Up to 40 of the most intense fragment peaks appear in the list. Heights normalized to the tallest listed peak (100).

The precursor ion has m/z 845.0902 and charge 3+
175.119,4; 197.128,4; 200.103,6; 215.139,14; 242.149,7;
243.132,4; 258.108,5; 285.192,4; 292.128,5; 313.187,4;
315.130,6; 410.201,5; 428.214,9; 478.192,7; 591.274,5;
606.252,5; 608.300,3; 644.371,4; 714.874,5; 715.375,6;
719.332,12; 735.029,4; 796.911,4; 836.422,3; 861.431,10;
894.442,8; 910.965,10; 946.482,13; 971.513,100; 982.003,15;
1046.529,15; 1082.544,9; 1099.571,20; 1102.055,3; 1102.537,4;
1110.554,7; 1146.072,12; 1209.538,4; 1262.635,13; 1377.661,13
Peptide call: EIAQEAAVEVSQLRDPQHDLER (90%)
Modifications: none | Elemental formula: C106H173N33O39 | Calculated mass: 2532.2568 Da | Precursor mass error: -3.2 ppm | Matched intensity: 32% | Observed mass: 2532.249 Da | Residues the ladder does not order: E1-I2, V10-D15, P16-E21
Peaks accounted for: y17^2 at 982.003, y18^2 at 1046.529, a2 at 215.139, y16^2 at 946.482, y20^2 at 1146.072, y15^2 at 910.965, y14^2 at 861.431, y7 at 894.442, y19^2 at 1110.554, int. AAV at 242.149, b2 at 243.132, y1 at 175.119, int. IAQ at 313.187, y13^2 at 796.911

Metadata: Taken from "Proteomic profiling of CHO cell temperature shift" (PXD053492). Biological source: Cricetulus griseus. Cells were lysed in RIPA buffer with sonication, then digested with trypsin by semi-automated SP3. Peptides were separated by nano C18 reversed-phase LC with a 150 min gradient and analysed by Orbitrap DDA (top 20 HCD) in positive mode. The sample: strain: CHO-K1 (monoclonal antibody producing); material: cells; medium: SFM-II; treatment: 37 °C (no shift). The proteins had been digested by trypsin. Instrument used: Orbitrap Eclipse. Fragmentation used: HCD.